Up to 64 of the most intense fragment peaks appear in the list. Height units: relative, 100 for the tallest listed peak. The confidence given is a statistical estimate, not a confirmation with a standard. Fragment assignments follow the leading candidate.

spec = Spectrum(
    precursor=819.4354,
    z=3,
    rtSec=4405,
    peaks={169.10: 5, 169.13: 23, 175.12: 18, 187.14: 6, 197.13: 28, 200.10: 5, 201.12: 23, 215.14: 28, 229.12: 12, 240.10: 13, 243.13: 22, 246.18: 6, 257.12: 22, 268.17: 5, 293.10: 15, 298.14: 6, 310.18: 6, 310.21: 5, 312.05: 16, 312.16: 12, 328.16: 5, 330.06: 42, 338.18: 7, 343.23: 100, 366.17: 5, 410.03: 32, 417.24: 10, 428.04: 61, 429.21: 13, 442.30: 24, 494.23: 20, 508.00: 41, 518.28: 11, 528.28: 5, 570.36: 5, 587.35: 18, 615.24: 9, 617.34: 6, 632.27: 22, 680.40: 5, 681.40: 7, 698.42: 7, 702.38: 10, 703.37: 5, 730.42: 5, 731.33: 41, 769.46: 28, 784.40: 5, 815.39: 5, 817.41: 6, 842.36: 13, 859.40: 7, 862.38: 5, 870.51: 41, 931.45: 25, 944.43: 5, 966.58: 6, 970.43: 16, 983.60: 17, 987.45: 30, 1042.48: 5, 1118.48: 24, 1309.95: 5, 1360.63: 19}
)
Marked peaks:
* 246.18 = y2
* 343.23 = y3
* 442.30 = y4
* 570.36 = y5
* 698.42 = y6
* 769.46 = y7
* 870.51 = y8
* 983.60 = y9
* 169.10 = b2
* 298.14 = b3
* 632.27 = b6
* 731.33 = b7
* 859.40 = b8
* 987.45 = b9
* 1118.48 = b10
* 1360.63 = b12
* 681.40 = y6-NH3
* 615.24 = b6-NH3
* 842.36 = b8-NH3
* 970.43 = b9-NH3
* 169.13 = internal-VP-CO
* 187.14 = internal-LT-CO
* 197.13 = internal-VP
* 200.10 = internal-AQ
* 215.14 = internal-LT
* 243.13 = internal-LE
* 257.12 = internal-QQ
* 328.16 = internal-AQQ
* 429.21 = internal-TAQQ
Suggested sequence: PAEGYNVQQMLEILTAQQVPVK
Assignment confidence: high
Lower-ranked matches: none
Monoisotopic mass: 2455.2781 Da
Error: +2.6 ppm
Intensity explained: 55%
Bonds covered: 16 of 21
Termini: one end was not made by the enzyme
Stretches of unproven order: P1-A2, G4-N6, L11-E12, V21-K22

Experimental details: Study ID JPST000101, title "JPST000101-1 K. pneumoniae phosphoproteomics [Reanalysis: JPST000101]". Biological source: Klebsiella pneumoniae. Experimental condition: extract: phosphopeptide enrichment. The proteins underwent trypsin digestion. Data were collected on TripleTOF 5600.